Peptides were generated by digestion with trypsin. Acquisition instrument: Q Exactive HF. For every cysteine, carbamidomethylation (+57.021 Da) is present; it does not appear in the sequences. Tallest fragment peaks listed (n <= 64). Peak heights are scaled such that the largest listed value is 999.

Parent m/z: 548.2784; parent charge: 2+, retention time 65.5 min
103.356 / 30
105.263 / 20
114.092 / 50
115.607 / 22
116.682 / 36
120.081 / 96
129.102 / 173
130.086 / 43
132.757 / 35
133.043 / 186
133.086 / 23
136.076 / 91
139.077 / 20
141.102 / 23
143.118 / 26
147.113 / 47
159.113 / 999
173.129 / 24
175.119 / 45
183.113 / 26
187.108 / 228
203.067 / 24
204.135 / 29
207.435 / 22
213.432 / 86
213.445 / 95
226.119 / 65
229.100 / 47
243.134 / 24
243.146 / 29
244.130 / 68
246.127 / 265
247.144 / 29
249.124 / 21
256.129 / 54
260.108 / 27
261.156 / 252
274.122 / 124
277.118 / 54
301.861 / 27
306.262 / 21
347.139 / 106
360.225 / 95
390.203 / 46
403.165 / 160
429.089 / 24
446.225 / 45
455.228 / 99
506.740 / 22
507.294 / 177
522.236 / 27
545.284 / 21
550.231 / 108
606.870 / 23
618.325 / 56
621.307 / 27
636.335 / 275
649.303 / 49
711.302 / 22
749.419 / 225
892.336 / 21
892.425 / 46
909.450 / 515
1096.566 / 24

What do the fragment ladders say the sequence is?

The precursor, m/z 548.2784 with charge state 2+, has neutral mass 1094.542 Da.

y ladder (C-terminus first), start = water + proton (19.018):
y1 147.113: +128.095 = K
y2 261.156: +114.043 = N
y3 360.225: +99.069 = V
y4 507.294: +147.069 = F
y5 636.335: +129.041 = E
y6 749.419: +113.084 = L/I
y7 909.450: +160.031 = C(+57.02)
Intact peptide (MH+) less the final y ion: 186.10 = possibly S + V

From a start of one proton (1.007), the b ions read from the N-terminal end:
b2 187.108: +186.101 = possibly S + V
b3 347.139: +160.031 = C(+57.02)

Result: [186.101]CLEFVNK, incomplete where a mass is shown. Mass does not tell L from I, so L stands for either.

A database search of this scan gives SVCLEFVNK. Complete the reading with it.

186.101: SV, 186.100 by calculation
The whole peptide comes to 1094.543 Da, against 1094.542 measured.

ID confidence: firm
Peaks accounted for:
120.081: imm. F
129.102: y1-H2O
130.086: y1-NH3
133.043: imm. C(cam)
147.113: y1
159.113: a2
187.108: b2
243.134: internal LE
243.146: y2-H2O
244.130: y2-NH3
246.127: internal CL-CO
247.144: internal FV
249.124: internal EF-CO
260.108: internal VC
261.156: y2
274.122: internal CL
277.118: internal EF
347.139: b3
360.225: y3
390.203: internal LEF
403.165: internal CLE
446.225: y7-H2O^2
455.228: y7^2
507.294: y4
550.231: internal CLEF
618.325: y5-H2O
636.335: y5
749.419: y6
892.425: y7-NH3
909.450: y7